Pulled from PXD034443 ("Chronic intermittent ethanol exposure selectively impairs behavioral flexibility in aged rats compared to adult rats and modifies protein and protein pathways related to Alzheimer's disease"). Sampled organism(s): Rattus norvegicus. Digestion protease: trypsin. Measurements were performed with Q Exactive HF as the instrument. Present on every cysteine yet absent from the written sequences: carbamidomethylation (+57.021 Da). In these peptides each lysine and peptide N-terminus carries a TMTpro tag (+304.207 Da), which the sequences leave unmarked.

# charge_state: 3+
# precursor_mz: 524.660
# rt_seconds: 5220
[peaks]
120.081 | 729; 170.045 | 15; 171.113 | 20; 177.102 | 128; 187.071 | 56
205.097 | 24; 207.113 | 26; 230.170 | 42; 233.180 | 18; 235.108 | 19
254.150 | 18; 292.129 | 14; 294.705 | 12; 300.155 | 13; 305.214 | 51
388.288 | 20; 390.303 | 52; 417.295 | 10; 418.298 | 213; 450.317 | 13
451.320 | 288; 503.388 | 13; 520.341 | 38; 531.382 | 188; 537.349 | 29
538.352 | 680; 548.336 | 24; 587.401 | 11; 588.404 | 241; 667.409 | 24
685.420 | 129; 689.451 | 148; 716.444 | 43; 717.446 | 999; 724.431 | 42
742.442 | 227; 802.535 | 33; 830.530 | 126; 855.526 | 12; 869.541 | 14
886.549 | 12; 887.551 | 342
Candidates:
* LLGELGFSK (0.99)
Theoretical neutral mass: 1570.9580 Da
Explained intensity: 95%
Observed mass: 1570.958 Da
Stretches of unproven order: none
Ions assigned: 717.446 = b4, 120.081 = imm F, 538.352 = y2, 887.551 = b6, 451.320 = y1, 588.404 = b3, 742.442 = y4, 418.298 = b1, 531.382 = b2, 689.451 = a4, 685.420 = y3, 177.102 = internal GF-CO, 830.530 = b5, 187.071 = internal GE, 390.303 = a1, 305.214 = tag ion, 724.431 = y4-H2O, 520.341 = y2-H2O, 802.535 = a5, 207.113 = internal FS-CO, 667.409 = y3-H2O, 205.097 = internal GF, 171.113 = internal LG, 235.108 = internal FS, 869.541 = b6-H2O, 292.129 = internal GFS, 300.155 = internal LGE, 503.388 = a2, 855.526 = y5